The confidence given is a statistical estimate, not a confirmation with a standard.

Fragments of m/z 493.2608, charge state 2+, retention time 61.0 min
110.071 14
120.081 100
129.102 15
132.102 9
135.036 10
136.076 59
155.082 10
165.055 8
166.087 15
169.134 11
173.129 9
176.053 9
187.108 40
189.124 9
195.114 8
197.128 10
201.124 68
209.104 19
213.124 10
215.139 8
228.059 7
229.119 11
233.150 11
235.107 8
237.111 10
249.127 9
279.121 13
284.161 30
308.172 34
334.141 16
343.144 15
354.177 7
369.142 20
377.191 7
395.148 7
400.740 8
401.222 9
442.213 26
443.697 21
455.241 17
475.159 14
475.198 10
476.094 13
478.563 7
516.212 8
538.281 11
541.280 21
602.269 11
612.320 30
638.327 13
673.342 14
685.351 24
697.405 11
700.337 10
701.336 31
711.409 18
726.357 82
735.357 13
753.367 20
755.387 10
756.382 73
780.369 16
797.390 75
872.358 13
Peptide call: NPMVVANAVA
Reliability: 0.99
Theoretical neutral mass: 984.5063 Da
Backbone bonds with an ion: 6 of 9
Measured neutral mass: 984.507 Da
Fragment annotation: 726.357 -> b7 | 797.390 -> b8 | 612.320 -> b6 | 442.213 -> b4 | 541.280 -> b5 | 780.369 -> b8-NH3 | 343.144 -> b3 | 189.124 -> y2 | 401.222 -> internal-MVVA

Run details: Organism of origin: Homo sapiens. Recorded for this sample: material: primary tumor tissue (colon); clinical group: colorectal adenocarcinoma; extract: HLA class I peptides (W6/32 immunoprecipitation). Measurement was carried out with no protease digestion. The peptides were measured on Orbitrap Ascend.